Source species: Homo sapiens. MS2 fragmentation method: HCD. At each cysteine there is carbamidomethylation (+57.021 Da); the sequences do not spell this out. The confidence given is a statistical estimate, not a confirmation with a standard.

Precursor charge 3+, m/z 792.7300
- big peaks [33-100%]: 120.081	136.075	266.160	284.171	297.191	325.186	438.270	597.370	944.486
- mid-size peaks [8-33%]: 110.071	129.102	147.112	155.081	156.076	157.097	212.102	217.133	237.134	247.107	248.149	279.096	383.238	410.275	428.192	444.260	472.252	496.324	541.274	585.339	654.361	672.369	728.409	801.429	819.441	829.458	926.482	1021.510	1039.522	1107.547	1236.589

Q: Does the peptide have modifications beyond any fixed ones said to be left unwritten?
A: Yes, it carries oxidation on M16.

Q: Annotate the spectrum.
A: 147.11 = y1, 284.17 = y2, 383.24 = y3, 496.32 = y4, 597.37 = y5, 472.25 = b5, 585.34 = b6, 672.37 = b7, 819.44 = b8, 1039.52 = b10, 129.10 = y1-18, 266.16 = y2-18, 654.36 = b7-18, 801.43 = b8-18, 1021.51 = b10-18, 217.13 = a2, 444.26 = a5, 155.08 = int(PG), 157.10 = int(GV), 212.10 = int(PGG), 237.13 = int(VH), 279.10 = int(YD), 325.19 = int(PGGI), 438.27 = int(PGGIL), 110.07 = immonium H, 120.08 = immonium F, 136.08 = immonium Y

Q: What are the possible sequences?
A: FPGGILSFYGVEYDSM[+15.9949]TLVHK (highly likely)

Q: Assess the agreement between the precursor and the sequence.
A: The mass error is +7.3 ppm, as the calculated m/z is 792.7242.

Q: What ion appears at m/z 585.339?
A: The peak at m/z 585.339 comes from b6, that is, the first 6 residues (FPGGIL), charge 1+.

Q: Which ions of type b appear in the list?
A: b5, b6, b7, b8 and b10.

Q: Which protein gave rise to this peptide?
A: Tripartite motif-containing protein 16-like protein (TRIM16L, Q309B1), residues 285 to 305.